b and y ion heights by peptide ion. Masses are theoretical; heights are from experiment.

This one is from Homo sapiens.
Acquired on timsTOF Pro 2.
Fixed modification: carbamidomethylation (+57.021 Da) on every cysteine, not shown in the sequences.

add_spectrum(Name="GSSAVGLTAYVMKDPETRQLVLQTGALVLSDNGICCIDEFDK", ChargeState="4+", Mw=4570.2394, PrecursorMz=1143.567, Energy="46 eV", mass_to_charge=np.array([1128.020, 892.895, 262.140, 685.789, 1086.423, 932.467, 600.257, 673.352, 786.819, 1159.115, 1337.697, 843.361, 926.392, 1380.683, 653.278, 1394.239, 1102.573, 743.303, 1006.520, 1256.529, 1273.668, 1443.773, 766.362, 459.220, 538.251, 1013.466, 1370.572, 543.715, 1500.315, 572.304, 1685.715]), intensity=np.array([999, 664, 638, 638, 612, 601, 544, 507, 502, 486, 486, 481, 445, 413, 408, 408, 403, 398, 366, 340, 340, 335, 324, 319, 309, 303, 288, 256, 251, 225, 204]), annotation=["y20^2+", "y15^2+", "y2", "y11^2+", "y8", "b18^2+", "y9^2+", "b8", "y13^2+", "b22^2+", "b26^2+", "y14^2+", "y7", "b14", "y5", "b27^2+", "b21^2+", "y12^2+", "b11", "y10", "b24^2+", "b28^2+", "y6", "b6", "y4", "y18^2+", "y11", "y8^2+", "b29^2+", "b7", "y14"])

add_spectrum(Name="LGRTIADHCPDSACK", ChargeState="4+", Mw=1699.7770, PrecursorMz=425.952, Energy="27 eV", mass_to_charge=np.array([465.213, 580.727, 580.240, 419.165, 677.292, 837.323]), intensity=np.array([999, 806, 613, 572, 441, 269]), annotation=["y4", "y10^2+", "y5", "y7^2+", "y6", "y7"])

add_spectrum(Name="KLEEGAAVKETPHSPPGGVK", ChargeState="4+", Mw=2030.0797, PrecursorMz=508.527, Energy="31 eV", mass_to_charge=np.array([554.330, 666.867, 438.240, 895.458, 699.367, 695.870, 389.714, 641.362, 321.184, 557.293, 303.203, 360.224, 739.386, 1105.564, 702.386, 578.814, 926.531, 627.340, 976.521, 457.277, 778.421, 875.473, 628.330, 798.436, 1156.621]), intensity=np.array([999, 853, 816, 795, 711, 706, 680, 675, 633, 523, 513, 513, 513, 507, 492, 486, 429, 419, 413, 403, 403, 398, 377, 314, 214]), annotation=["y6", "y13^2+", "y9^2+", "y18^2+", "b7", "b13^2+", "y8^2+", "y7", "y7^2+", "b5", "y3", "y4", "b14^2+", "y11", "y14^2+", "b11^2+", "b9", "b12^2+", "y10", "y5", "y8", "y9", "b6", "b8", "b11"])

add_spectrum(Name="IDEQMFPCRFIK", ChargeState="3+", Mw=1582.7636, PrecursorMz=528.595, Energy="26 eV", mass_to_charge=np.array([678.334, 613.812, 484.263, 820.450, 735.847, 358.161, 617.260, 967.518, 1098.559]), intensity=np.array([999, 761, 748, 734, 530, 442, 421, 387, 360]), annotation=["y10^2+", "y9^2+", "y7^2+", "y6", "y11^2+", "b3", "b5", "y7", "y8"])

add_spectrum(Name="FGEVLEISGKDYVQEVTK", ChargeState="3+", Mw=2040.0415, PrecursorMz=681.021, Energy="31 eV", mass_to_charge=np.array([804.928, 627.322, 334.140, 854.462, 683.864, 588.301, 947.494, 703.398, 583.806, 788.419, 918.983, 476.271, 675.335, 205.097, 546.292, 947.975, 1495.764, 719.367, 1175.594, 347.229, 1338.658, 604.330, 866.462, 555.295, 981.489, 248.160, 1253.637, 1366.721, 669.832, 433.208, 932.472, 1166.605, 748.386, 897.451, 1060.567]), intensity=np.array([999, 662, 568, 463, 415, 387, 373, 314, 291, 289, 284, 277, 275, 273, 261, 259, 252, 231, 229, 220, 218, 213, 209, 199, 192, 190, 176, 170, 167, 156, 149, 147, 142, 121, 108]), annotation=["y14^2+", "y11^2+", "b3", "y15^2+", "y12^2+", "b11^2+", "y17^2+", "y6", "y10^2+", "b7", "y16^2+", "y4", "b6", "b2", "b5", "b17^2+", "y13", "b13^2+", "b11", "y3", "b12", "y5", "y7", "y9^2+", "y8", "y2", "y11", "y12", "b12^2+", "b4", "b9", "y10", "y13^2+", "b16^2+", "b10"])

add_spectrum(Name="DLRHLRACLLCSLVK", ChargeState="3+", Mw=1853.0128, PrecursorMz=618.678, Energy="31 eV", mass_to_charge=np.array([704.869, 748.385, 511.769, 854.461, 635.362, 396.235, 606.328, 624.853, 568.311, 735.408, 385.219, 804.927, 246.181, 446.297, 1063.564, 1219.665, 359.265, 719.412]), intensity=np.array([999, 881, 796, 791, 692, 556, 547, 497, 470, 434, 375, 357, 344, 267, 194, 176, 167, 158]), annotation=["b11^2+", "b12^2+", "b8^2+", "b14^2+", "b5", "b6^2+", "y5", "b10^2+", "b9^2+", "y12^2+", "b3", "b13^2+", "y2", "y4", "y9", "y10", "y3", "y6"])

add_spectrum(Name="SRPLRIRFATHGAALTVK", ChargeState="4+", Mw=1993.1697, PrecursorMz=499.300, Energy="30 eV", mass_to_charge=np.array([398.737, 732.421, 305.693, 767.939, 454.277, 599.862, 244.140, 696.902, 347.229, 796.468, 246.181, 659.409, 602.387, 827.499, 484.780, 460.313, 668.391]), intensity=np.array([999, 884, 648, 620, 599, 593, 587, 483, 384, 373, 368, 357, 340, 241, 220, 154, 55]), annotation=["y8^2+", "b13^2+", "b5^2+", "b14^2+", "b4", "b10^2+", "b2", "b12^2+", "y3", "y8", "y2", "y7", "y6", "y15^2+", "y10^2+", "y4", "b11^2+"])

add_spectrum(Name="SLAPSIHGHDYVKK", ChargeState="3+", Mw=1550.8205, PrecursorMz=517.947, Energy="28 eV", mass_to_charge=np.array([640.841, 592.315, 676.359, 537.340, 652.366, 639.317, 548.799, 983.506, 846.447, 374.276, 492.257, 589.783, 201.123, 732.902, 272.160, 275.208, 423.727, 1015.496, 1277.627, 1183.622, 789.425, 1178.559, 1096.590]), intensity=np.array([999, 635, 534, 238, 210, 177, 150, 143, 142, 141, 135, 131, 121, 106, 97, 85, 84, 55, 52, 51, 39, 24, 12]), annotation=["y11^2+", "y10^2+", "y12^2+", "y4", "y5", "b12^2+", "y9^2+", "y8", "y7", "y3", "y8^2+", "b11^2+", "b2", "y13^2+", "b3", "y2", "y7^2+", "b10", "b12", "y10", "y6", "b11", "y9"])

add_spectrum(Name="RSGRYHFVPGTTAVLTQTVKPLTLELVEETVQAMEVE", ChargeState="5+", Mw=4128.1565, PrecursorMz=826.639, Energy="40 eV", mass_to_charge=np.array([452.730, 680.349, 821.944, 502.265, 715.868, 987.021, 1256.195, 1100.603, 620.326, 1359.692, 805.376, 706.308, 936.497, 1436.267, 1100.575, 1036.555, 765.402, 757.385]), intensity=np.array([999, 910, 855, 835, 828, 739, 698, 657, 561, 561, 554, 424, 424, 356, 274, 233, 226, 144]), annotation=["b7^2+", "b12^2+", "b15^2+", "b8^2+", "b13^2+", "b18^2+", "b23^2+", "b20^2+", "b5", "b12", "y7", "y6", "b17^2+", "y26^2+", "b9", "b19^2+", "b14^2+", "b6"])

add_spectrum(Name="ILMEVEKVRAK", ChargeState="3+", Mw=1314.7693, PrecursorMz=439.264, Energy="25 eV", mass_to_charge=np.array([545.308, 601.414, 730.457, 365.732, 601.850, 829.525, 374.251, 422.236, 958.568, 473.319, 479.788, 1089.609]), intensity=np.array([999, 506, 440, 365, 356, 312, 242, 239, 206, 164, 147, 31]), annotation=["y9^2+", "y5", "y6", "y6^2+", "y10^2+", "y7", "y3", "b7^2+", "y8", "y4", "y8^2+", "y9"])

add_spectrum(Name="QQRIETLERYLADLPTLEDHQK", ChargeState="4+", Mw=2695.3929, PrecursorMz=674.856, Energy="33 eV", mass_to_charge=np.array([808.923, 656.300, 412.230, 484.246, 865.465, 870.432, 913.992, 849.944, 385.196, 751.410, 715.891, 655.352, 527.257, 540.788, 769.384, 914.465, 756.400, 1021.057, 577.817, 964.515, 967.484, 998.527]), intensity=np.array([999, 898, 810, 755, 747, 625, 615, 552, 486, 465, 423, 419, 412, 381, 339, 335, 259, 241, 230, 230, 196, 157]), annotation=["b13^2+", "y5", "y3", "y8^2+", "b14^2+", "y7", "b15^2+", "y14^2+", "y6^2+", "b12^2+", "b11^2+", "b5", "y4", "y9^2+", "y6", "y15^2+", "b6", "b17^2+", "b9^2+", "b16^2+", "y8", "b8"])

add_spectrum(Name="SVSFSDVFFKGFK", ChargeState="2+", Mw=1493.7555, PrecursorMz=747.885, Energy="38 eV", mass_to_charge=np.array([872.503, 773.434, 623.267, 626.366, 1074.562, 1221.630, 987.530, 421.208, 479.298, 1201.589, 1308.662, 351.203]), intensity=np.array([999, 888, 809, 721, 698, 611, 531, 523, 507, 214, 198, 95]), annotation=["y7", "y6", "b6", "y5", "y9", "y10", "y8", "b4", "y4", "b11", "y11", "y3"])

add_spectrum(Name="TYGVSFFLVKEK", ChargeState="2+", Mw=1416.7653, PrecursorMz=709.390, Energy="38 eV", mass_to_charge=np.array([322.140, 404.250, 997.572, 616.403, 763.471, 910.540, 508.240, 265.118, 503.319, 1153.662, 276.155, 421.208, 802.377, 915.461, 655.309, 1096.640, 1014.529, 1271.667, 1142.625, 1316.725]), intensity=np.array([999, 826, 693, 497, 447, 386, 339, 316, 279, 267, 206, 170, 148, 127, 125, 116, 101, 98, 86, 37]), annotation=["b3", "y3", "y8", "y5", "y6", "y7", "b5", "b2", "y4", "y10", "y2", "b4", "b7", "b8", "b6", "y9", "b9", "b11", "b10", "y11"])